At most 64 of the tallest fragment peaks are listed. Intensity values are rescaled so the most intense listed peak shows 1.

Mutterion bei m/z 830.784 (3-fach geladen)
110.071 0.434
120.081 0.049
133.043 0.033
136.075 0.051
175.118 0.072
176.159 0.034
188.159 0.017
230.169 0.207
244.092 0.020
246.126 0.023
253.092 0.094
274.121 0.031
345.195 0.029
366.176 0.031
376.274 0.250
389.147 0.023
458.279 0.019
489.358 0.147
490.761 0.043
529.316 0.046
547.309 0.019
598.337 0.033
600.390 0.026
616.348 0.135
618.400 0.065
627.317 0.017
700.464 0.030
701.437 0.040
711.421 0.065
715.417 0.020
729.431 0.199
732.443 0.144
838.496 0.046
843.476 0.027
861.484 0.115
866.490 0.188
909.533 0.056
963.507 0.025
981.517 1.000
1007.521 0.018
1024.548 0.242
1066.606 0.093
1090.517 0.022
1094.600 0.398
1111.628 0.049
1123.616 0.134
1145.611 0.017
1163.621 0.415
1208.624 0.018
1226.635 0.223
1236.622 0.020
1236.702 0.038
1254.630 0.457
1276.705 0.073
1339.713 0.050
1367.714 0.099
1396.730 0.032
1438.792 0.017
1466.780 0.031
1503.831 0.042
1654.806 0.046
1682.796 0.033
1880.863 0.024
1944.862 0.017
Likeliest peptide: [TMT6plex]-DLASLHDLC[Carbamidomethyl]IVYENELK[TMT6plex]
Confidence: 99%
Molecular formula: C105[13C]8H182N24[15N]2O34S
Theoretical neutral mass: 2489.3242 Da
Share of listed intensity explained: 83%
Protein: Ras GTPase-activating protein 1 (NEMVEDRAFT_v1g190378, A7SJB4)
Position in protein: 634-650
Precursor neutral mass: 2489.330 Da
What each peak is:
110.071 0.434 [imm H]
120.081 0.049 [none]
133.043 0.033 [imm C(cam)]
136.075 0.051 [imm Y]
175.118 0.072 [none]
176.159 0.034 [none]
188.159 0.017 [none]
230.169 0.207 [cleaved tag]
244.092 0.020 [internal EN]
246.126 0.023 [internal LC[Carbamidomethyl]-CO]
253.092 0.094 [internal HD]
274.121 0.031 [internal LC[Carbamidomethyl]]
345.195 0.029 [b_1]
366.176 0.031 [internal LHD]
376.274 0.250 [y_1]
389.147 0.023 [internal DLC[Carbamidomethyl]]
458.279 0.019 [b_2]
489.358 0.147 [y_2]
490.761 0.043 [none]
529.316 0.046 [b_3]
547.309 0.019 [none]
598.337 0.033 [b_4-H2O]
600.390 0.026 [y_3-H2O]
616.348 0.135 [b_4]
618.400 0.065 [y_3]
627.317 0.017 [none]
700.464 0.030 [none]
701.437 0.040 [a_5]
711.421 0.065 [b_5-H2O]
715.417 0.020 [y_4-NH3]
729.431 0.199 [b_5]
732.443 0.144 [y_4]
838.496 0.046 [a_6]
843.476 0.027 [y_5-H2O]
861.484 0.115 [y_5]
866.490 0.188 [b_6]
909.533 0.056 [none]
963.507 0.025 [b_7-H2O]
981.517 1.000 [b_7]
1007.521 0.018 [y_6-NH3]
1024.548 0.242 [y_6]
1066.606 0.093 [a_8]
1090.517 0.022 [none]
1094.600 0.398 [b_8]
1111.628 0.049 [none]
1123.616 0.134 [y_7]
1145.611 0.017 [none]
1163.621 0.415 [none]
1208.624 0.018 [none]
1226.635 0.223 [a_9]
1236.622 0.020 [b_9-H2O]
1236.702 0.038 [y_8]
1254.630 0.457 [b_9]
1276.705 0.073 [none]
1339.713 0.050 [a_10]
1367.714 0.099 [b_10]
1396.730 0.032 [y_9]
1438.792 0.017 [a_11]
1466.780 0.031 [b_11]
1503.831 0.042 [none]
1654.806 0.046 [none]
1682.796 0.033 [none]
1880.863 0.024 [none]
1944.862 0.017 [none]

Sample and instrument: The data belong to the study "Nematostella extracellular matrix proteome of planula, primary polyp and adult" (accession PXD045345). Sample from Nematostella vectensis. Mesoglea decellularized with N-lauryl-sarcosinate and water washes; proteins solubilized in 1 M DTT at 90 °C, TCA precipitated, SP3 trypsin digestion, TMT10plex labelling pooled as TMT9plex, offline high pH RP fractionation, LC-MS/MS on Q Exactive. enzyme=trypsin. Acquisition instrument: Q Exactive.